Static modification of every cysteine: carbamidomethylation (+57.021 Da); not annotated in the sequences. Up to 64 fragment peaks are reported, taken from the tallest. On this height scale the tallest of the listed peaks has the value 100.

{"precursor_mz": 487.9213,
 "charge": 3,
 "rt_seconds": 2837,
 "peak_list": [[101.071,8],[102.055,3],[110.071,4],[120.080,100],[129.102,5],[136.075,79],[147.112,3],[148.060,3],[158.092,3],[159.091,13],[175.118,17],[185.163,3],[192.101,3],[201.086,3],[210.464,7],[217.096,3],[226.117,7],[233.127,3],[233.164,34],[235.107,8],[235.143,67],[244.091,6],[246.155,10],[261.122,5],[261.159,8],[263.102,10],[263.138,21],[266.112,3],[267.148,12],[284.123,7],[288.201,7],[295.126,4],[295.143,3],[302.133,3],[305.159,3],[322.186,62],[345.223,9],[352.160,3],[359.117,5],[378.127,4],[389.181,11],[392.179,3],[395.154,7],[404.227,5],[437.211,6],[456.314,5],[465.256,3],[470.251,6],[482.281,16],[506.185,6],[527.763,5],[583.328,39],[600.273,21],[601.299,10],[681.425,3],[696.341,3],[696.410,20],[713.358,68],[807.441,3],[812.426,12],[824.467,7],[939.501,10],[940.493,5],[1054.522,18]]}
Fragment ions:
mz,ion
175.118,y(1) +R
246.155,y(2) +A
345.223,y(3) +V
482.281,y(4) +H
583.328,y(5) +T
696.410,y(6) +I
824.467,y(7) +Q
939.501,y(8) +D
470.251,y(8)^2
1054.522,y(9) +D
527.763,y(9)^2
601.299,y(10)^2 +F
261.159,b(2) +IF
158.092,y(1)-NH3
465.256,y(4)-NH3
807.441,y(7)-NH3
404.227,y(7)-NH3^2
233.164,a(2)
359.117,DDQ internal
378.127,FDD internal
506.185,FDDQ internal
101.071,immonium Q
110.071,immonium H
120.080,immonium F
Possible peptides:
1. IFFDDQITHVAR, 99%
Mods: none | Chemical formula: C67H100N18O19 | Monoisotopic mass: 1460.7412 Da | Precursor neutral mass: 1460.742 Da | Termini: one end was not made by the enzyme | Order not shown by the fragments: I1-F2

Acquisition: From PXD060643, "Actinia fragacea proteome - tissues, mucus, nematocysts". This one is from Actinia fragacea. Digested with trypsin. Spectra were acquired on Q Exactive HF.